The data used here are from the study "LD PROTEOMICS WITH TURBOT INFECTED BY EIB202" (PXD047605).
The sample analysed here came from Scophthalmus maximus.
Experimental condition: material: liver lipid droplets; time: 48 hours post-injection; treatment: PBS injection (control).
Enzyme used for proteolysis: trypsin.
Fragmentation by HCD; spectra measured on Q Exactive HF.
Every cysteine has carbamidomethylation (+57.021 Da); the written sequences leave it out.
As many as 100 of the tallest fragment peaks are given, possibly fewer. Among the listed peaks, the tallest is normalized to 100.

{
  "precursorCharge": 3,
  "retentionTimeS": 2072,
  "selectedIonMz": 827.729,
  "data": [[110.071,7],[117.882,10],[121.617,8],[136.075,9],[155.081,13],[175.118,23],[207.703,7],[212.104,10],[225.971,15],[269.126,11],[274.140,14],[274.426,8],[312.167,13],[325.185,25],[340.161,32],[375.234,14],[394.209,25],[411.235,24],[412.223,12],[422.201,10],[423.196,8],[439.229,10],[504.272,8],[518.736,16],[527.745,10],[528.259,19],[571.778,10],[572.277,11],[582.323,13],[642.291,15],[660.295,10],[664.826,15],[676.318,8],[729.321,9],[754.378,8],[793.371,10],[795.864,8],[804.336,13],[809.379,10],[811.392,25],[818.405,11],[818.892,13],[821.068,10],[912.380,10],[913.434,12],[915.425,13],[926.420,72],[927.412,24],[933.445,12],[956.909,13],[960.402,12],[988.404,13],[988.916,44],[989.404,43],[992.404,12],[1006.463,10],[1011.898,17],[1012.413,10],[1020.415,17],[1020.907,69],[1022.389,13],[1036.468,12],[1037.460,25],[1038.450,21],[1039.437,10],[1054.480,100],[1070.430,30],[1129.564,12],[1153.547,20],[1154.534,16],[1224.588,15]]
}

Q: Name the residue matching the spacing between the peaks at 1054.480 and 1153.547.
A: The distance between the peaks is 99.067, which fits the residue mass of valine (V), 99.068.

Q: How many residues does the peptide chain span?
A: 23 amino acid residues.

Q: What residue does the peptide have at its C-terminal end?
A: R, arginine.

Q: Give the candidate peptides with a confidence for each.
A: {"SVSPM[+15.9949]QTVSPVQAVQN[+0.9840]GSYETVR": "high"}

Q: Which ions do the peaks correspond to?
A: y1 (175.118), y3 (375.234), y4 (504.272), y6 (754.378), y7 (811.392), y8 (926.420), y9 (1054.480), y9^2 (527.745), y10 (1153.547), y11 (1224.588), y15^2 (818.405), b3 (274.140), b9 (933.445), b11 (1129.564), y7-H2O (793.371), y9-H2O (1036.468), y9-NH3 (1037.460), y9-H2O^2 (518.736), b7-H2O (729.321), b9-H2O (915.425), PVQ internal (325.185), immonium Y (136.075)

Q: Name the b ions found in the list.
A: b3, b9 and b11.

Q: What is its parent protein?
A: POF1B helix-loop-helix domain-containing protein (F2P81_024960, A0A6A4RRR3), residues 69 to 91.

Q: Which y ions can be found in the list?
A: y1, y3, y4, y6, y7, y8, y9, y10, y11 and y15.

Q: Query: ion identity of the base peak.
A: It is y9 at m/z 1054.480: the last 9 residues (QNGSYETVR), charge 1+.